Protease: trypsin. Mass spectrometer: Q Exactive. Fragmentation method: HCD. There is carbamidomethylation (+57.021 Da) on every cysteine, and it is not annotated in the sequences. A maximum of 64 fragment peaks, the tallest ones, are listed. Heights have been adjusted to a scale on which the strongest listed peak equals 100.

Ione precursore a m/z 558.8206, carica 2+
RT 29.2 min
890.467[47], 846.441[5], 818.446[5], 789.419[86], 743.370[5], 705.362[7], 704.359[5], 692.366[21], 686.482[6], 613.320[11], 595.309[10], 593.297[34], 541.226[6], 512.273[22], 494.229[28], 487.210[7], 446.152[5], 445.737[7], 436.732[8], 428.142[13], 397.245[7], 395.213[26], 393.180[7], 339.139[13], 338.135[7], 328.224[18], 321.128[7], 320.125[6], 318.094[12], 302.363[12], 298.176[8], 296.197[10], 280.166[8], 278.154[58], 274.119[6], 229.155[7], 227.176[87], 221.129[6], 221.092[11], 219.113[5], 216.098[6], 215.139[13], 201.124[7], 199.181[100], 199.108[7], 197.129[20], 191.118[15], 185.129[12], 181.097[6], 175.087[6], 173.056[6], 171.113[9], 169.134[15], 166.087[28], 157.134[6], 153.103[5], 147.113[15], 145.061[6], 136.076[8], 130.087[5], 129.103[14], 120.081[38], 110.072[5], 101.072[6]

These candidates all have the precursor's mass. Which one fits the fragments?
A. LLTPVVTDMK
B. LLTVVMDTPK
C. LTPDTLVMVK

Result: A, LLTPVVTDMK. b and y ions that find a matching peak: 12 for A, 7 for B and 2 for C.

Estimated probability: 99%
Fragment ions: y1-H2O at 129.103, y1-NH3 at 130.087, y1 at 147.113, internal PV-CO at 169.134, internal TP-CO at 171.113, internal TP-H2O at 181.097, internal PV at 197.129, internal TP at 199.108, a2 at 199.181, internal VT at 201.124, internal LT at 215.139, b2 at 227.176, y2 at 278.154, internal TPV-H2O at 280.166, internal PVV at 296.197, internal TPV at 298.176, b3 at 328.224, y3 at 393.180, y7++ at 395.213, internal TPVV at 397.245, y8-H2O++ at 436.732, y8++ at 445.737, y4 at 494.229, internal PVVTD at 512.273, y5 at 593.297, y6 at 692.366, y7 at 789.419, y8 at 890.467